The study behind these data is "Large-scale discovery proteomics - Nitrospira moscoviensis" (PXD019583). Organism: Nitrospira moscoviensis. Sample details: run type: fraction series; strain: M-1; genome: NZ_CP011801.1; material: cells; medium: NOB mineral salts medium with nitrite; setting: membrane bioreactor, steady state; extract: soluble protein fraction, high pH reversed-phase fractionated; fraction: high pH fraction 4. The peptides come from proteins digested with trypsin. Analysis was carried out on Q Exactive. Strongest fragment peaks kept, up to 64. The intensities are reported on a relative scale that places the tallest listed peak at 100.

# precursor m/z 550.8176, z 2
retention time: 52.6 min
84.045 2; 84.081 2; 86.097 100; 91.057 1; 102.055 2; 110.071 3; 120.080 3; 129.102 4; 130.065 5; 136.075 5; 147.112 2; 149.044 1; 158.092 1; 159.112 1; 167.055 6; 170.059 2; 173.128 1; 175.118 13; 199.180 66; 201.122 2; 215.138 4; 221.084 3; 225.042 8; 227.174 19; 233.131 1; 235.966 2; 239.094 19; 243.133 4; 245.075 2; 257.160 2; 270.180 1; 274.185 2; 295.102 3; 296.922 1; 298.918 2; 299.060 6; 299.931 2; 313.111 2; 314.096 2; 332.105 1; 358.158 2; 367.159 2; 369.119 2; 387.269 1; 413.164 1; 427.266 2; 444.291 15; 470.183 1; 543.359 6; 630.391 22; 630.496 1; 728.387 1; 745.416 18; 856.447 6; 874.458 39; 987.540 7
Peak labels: y1+ +R 175.118, y2+ +V 274.185, y3+ +L 387.269, y4+ +G 444.291, y5+ +V 543.359, y6+ +S 630.391, y7+ +D 745.416, y8+ +E 874.458, y9+ +L 987.540, b2+ +LL 227.174, y1-NH3+ 158.092, y2-NH3+ 257.160, y4-NH3+ 427.266, y7-NH3+ 728.387, y8-H2O+ 856.447, a2+ 199.180, internal LE-CO 215.138, internal LE 243.133, internal ED 245.075, internal VGL 270.180, internal EDS-H2O 314.096, internal EDS 332.105, internal LED 358.158, immonium E-H2O 84.045, immonium L/I 86.097, immonium E 102.055
Top candidate: LLEDSVGLVR
Assignment confidence: near certain
Chemical formula: C48H85N13O16 | Share of listed intensity explained: 78% | Bonds covered: 9 of 9 | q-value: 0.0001 | Protein match: Valine--tRNA ligase (valS, A0A0K2GDE5) | Location: 758-767 | Organism: Nitrospira moscoviensis | Measured neutral mass: 1099.621 Da